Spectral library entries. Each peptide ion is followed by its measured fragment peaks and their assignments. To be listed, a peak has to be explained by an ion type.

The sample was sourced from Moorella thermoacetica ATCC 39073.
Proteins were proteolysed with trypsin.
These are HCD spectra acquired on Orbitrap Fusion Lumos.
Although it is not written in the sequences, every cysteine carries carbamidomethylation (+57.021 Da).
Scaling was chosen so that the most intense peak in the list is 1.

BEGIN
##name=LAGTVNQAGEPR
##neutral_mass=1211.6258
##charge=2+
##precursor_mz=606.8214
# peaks
131.082 (0.03) internal GT-CO, 141.066 (0.01) internal GT-H2O, 157.134 (0.33) a2, 158.093 (0.02) y1-NH3, 159.077 (0.05) internal GT, 173.128 (0.05) internal TV-CO, 175.119 (0.10) y1, 183.113 (0.02) internal TV-H2O,
185.129 (0.26) b2, 186.126 (0.01) internal VN-CO, 187.072 (0.02) internal GE, 201.124 (0.03) internal TV, 212.103 (0.08) internal AGT-H2O, 214.119 (0.05) internal VN, 230.113 (0.07) internal AGT, 240.135 (0.09) internal GTV-H2O,
242.150 (0.11) b3, 243.109 (0.06) internal NQ, 255.145 (0.15) y2-NH3, 258.147 (0.02) internal GTV, 272.172 (0.81) y2, 314.147 (0.03) internal NQA, 315.203 (0.03) a4, 325.187 (0.15) b4-H2O,
329.183 (0.03) internal AGTV, 343.198 (0.08) b4, 372.187 (0.02) internal GTVN, 401.216 (0.03) y3, 424.257 (0.04) b5-H2O, 440.224 (0.02) y4-H2O, 458.236 (0.31) y4, 505.752 (0.02) y10-H2O++,
529.273 (0.44) y5, 556.307 (0.02) b6, 639.324 (0.03) y6-H2O, 640.305 (0.07) y6-NH3, 657.332 (0.28) y6, 754.349 (0.14) y7-NH3, 771.375 (1.00) y7, 853.422 (0.03) y8-NH3,
870.443 (0.45) y8, 971.491 (0.12) y9, 1010.502 (0.05) y10-H2O, 1011.494 (0.06) y10-NH3, 1028.513 (0.61) y10, 1081.539 (0.02) y11-H2O, 1082.543 (0.03) y11-H2O isotope, 1099.552 (0.20) y11
END
How sure: near certain, 99%

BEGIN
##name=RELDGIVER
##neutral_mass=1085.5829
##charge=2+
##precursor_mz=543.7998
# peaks
158.093 (0.10) y1-NH3, 175.119 (0.96) y1, 269.125 (0.19) b2-NH3, 286.150 (0.10) b2, 371.240 (0.10) a3, 386.203 (0.09) y3-NH3, 399.234 (0.15) b3, 497.232 (0.22) b4-NH3,
514.261 (0.90) b4, 535.291 (0.55) parent-NH3++, 571.286 (0.12) b5, 573.336 (1.00) y5, 684.369 (0.18) b6, 688.355 (0.22) y6, 783.437 (0.15) b7, 801.449 (0.13) y7,
912.481 (0.26) b8, 930.483 (0.16) y8
END
How sure: near certain, 99%

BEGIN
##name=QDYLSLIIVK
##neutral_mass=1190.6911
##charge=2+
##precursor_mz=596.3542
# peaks
129.103 (0.16) y1-H2O, 130.087 (0.16) y1-NH3, 136.076 (0.65) imm. Y, 147.113 (0.38) y1, 173.128 (0.04) internal LS-CO, 183.113 (0.04) internal LS-H2O, 199.180 (0.04) internal LI-CO, 201.123 (0.12) internal LS,
216.097 (0.08) a2, 226.082 (0.16) b2-H2O, 227.066 (0.14) b2-NH3, 227.176 (0.07) internal LI, 228.170 (0.04) y2-H2O, 244.092 (0.23) b2, 246.181 (0.41) y2, 296.198 (0.05) internal LSL-H2O,
314.208 (0.26) internal LSL, 340.260 (0.05) internal LII, 359.265 (0.34) y3, 389.148 (0.09) b3-H2O, 390.129 (0.14) b3-NH3, 407.157 (0.15) b3, 427.292 (0.27) internal LSLI, 472.349 (0.19) y4,
502.226 (0.09) b4-H2O, 503.216 (0.09) b4-NH3, 585.435 (0.21) y5, 587.349 (0.76) parent-H2O++, 589.263 (0.07) b5-H2O, 590.249 (0.07) b5-NH3, 672.466 (1.00) y6, 702.347 (0.28) b6-H2O,
703.337 (0.04) b6-NH3, 785.550 (0.41) y7, 815.431 (0.45) b7-H2O, 928.515 (0.21) b8-H2O, 948.615 (0.29) y8, 1063.639 (0.15) y9
END
How sure: near certain, 99%

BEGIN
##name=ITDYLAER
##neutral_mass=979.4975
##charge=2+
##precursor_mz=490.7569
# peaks
136.076 (0.14) imm. Y, 158.092 (0.07) y1-NH3, 175.119 (0.42) y1, 187.144 (0.31) a2, 197.129 (0.04) b2-H2O, 215.139 (0.12) b2, 287.136 (0.04) y2-NH3, 304.162 (0.51) y2,
312.155 (0.07) b3-H2O, 330.167 (0.04) b3, 358.173 (0.04) y3-NH3, 375.199 (0.17) y3, 380.145 (0.05) internal TDY, 488.284 (0.21) y4, 651.347 (0.52) y5, 766.374 (1.00) y6,
849.417 (0.06) y7-H2O, 867.422 (0.86) y7
END
How sure: near certain, 99%

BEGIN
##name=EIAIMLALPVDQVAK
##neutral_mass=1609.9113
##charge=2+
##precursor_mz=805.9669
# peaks
129.102 (0.14) y1-H2O, 130.086 (0.06) y1-NH3, 147.113 (0.12) y1, 157.134 (0.12) internal IA-CO, 169.134 (0.09) internal PV-CO, 185.128 (0.10) internal IA, 197.129 (0.16) internal PV, 200.139 (0.08) y2-H2O,
201.124 (0.07) y2-NH3, 215.139 (0.36) a2, 217.137 (0.11) internal IM-CO, 218.150 (0.05) y2, 243.134 (0.29) b2, 244.093 (0.09) internal DQ, 245.131 (0.09) internal IM, 296.161 (0.31) b3-H2O,
298.213 (0.05) internal IAI, 312.155 (0.13) internal PVD, 314.172 (0.54) b3, 316.168 (0.21) internal AIM, 381.250 (0.13) internal ALPV, 399.263 (0.09) a4, 409.246 (0.14) b4-H2O, 427.260 (0.18) b4,
428.253 (0.07) y4-NH3, 429.255 (0.12) internal IAIM, 440.215 (0.23) internal PVDQ, 445.280 (0.16) y4, 539.281 (0.21) internal PVDQV, 558.296 (0.12) b5, 560.307 (0.16) y5, 610.319 (0.11) internal PVDQVA,
671.376 (0.06) b6, 742.420 (0.06) b7, 756.428 (1.00) y7, 869.510 (0.41) y8, 940.550 (0.39) y9, 1053.632 (0.28) y10, 1184.672 (0.38) y11, 1297.756 (0.06) y12,
1368.800 (0.07) y13
END
How sure: near certain, 99%

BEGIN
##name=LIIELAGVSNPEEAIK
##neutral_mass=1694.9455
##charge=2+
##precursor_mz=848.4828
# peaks
129.102 (0.15) y1-H2O, 130.087 (0.08) y1-NH3, 147.113 (0.22) y1, 157.133 (0.08) internal LA-CO, 185.129 (0.09) internal LA, 199.108 (0.05) internal PE-CO, 199.181 (0.84) a2, 212.104 (0.05) internal NP,
215.139 (0.25) internal IE-CO, 227.104 (0.12) internal PE, 227.175 (1.00) b2, 228.135 (0.08) internal AGV, 242.150 (0.10) internal LAG, 243.134 (0.65) internal IE, 260.198 (0.09) y2, 314.172 (0.09) internal ELA,
331.235 (0.10) y3, 338.209 (0.05) internal IIE-H2O, 340.259 (0.23) b3, 341.220 (0.08) internal LAGV, 356.144 (0.23) internal PEE, 356.218 (0.58) internal IIE, 371.193 (0.04) internal ELAG, 427.184 (0.34) internal PEEA,
427.257 (0.29) internal IELA, 441.307 (0.17) a4, 460.277 (0.17) y4, 469.302 (0.46) b4, 540.266 (0.08) internal PEEAI, 582.391 (0.07) b5, 686.374 (0.72) y6, 783.391 (0.06) y7-NH3,
800.416 (0.21) y7, 887.446 (0.69) y8, 986.522 (0.17) y9, 1043.540 (0.89) y10, 1097.546 (0.04) y11-NH3, 1114.579 (0.77) y11, 1227.655 (0.30) y12, 1338.686 (0.04) y13-H2O,
1356.690 (0.15) y13, 1357.705 (0.18) y13 isotope
END
How sure: near certain, 99%